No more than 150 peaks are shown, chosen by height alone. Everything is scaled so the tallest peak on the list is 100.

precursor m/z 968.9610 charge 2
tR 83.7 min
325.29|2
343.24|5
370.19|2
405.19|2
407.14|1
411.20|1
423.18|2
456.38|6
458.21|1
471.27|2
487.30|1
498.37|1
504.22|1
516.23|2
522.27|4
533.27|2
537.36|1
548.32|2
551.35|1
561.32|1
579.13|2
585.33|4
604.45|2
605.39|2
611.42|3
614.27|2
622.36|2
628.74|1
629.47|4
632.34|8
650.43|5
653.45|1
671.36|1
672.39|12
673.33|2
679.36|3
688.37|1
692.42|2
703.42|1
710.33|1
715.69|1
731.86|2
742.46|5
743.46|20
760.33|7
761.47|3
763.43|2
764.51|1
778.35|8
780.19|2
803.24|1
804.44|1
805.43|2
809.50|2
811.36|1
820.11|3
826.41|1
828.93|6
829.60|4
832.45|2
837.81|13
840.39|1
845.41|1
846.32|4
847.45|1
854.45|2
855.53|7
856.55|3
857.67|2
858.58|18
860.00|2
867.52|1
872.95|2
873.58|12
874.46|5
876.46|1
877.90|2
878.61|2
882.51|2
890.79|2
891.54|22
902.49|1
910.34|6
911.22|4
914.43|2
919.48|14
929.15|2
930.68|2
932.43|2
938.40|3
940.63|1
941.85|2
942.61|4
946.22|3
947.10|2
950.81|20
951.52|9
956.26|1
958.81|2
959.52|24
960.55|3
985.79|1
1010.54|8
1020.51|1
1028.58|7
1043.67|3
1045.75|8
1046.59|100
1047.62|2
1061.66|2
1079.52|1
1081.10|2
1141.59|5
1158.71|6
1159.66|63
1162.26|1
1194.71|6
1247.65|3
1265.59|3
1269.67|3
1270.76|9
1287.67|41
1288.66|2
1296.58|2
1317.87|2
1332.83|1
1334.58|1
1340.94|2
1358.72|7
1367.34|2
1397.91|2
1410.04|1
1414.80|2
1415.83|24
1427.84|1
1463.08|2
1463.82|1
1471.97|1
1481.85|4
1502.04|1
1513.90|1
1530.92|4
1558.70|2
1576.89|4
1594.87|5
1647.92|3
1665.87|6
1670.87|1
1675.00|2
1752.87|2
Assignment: VYGSDGAQLSTDASELASR[Label:13C(6)15N(4)]
ID confidence: 0.99
Mods: a heavy SILAC label on R19
Mass error: +1.3 ppm
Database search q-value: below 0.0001
Protein match: Phosphoglucomutase (pgcA, Q99RE2)
Protein positions: 154-172
Precursor neutral mass: 1935.907 Da
Peak assignments: 343.24 y3, 456.38 y4, 585.33 y5, 672.39 y6, 743.46 y7, 858.58 y8, 959.52 y9, 1046.59 y10, 1159.66 y11, 1287.67 y12, 1358.72 y13, 1415.83 y14, 1530.92 y15, 809.50 y16++, 1675.00 y17, 837.81 y17++, 919.48 y18++, 522.27 b5, 650.43 b7, 778.35 b8, 891.54 b9, 1194.71 b12, 1265.59 b13, 1481.85 b15, 1594.87 b16, 1665.87 b17, 1752.87 b18, 942.61 y9-NH3, 1028.58 y10-H2O, 1141.59 y11-H2O, 1269.67 y12-H2O, 1270.76 y12-NH3, 632.34 b7-H2O, 760.33 b8-H2O, 873.58 b9-H2O, 1061.66 b11-H2O, 1247.65 b13-H2O, 1576.89 b16-H2O, 1647.92 b17-H2O, 673.33 y6 isotope, 1047.62 y10 isotope, 1288.66 y12 isotope

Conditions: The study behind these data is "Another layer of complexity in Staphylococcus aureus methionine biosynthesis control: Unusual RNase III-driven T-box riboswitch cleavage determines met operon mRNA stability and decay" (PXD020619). Origin (species): Staphylococcus aureus subsp. aureus str. Newman. Protease for the digest: trypsin. Which fragmentation method? CID. Low-resolution MS/MS; allow 0.5 m/z on fragment masses.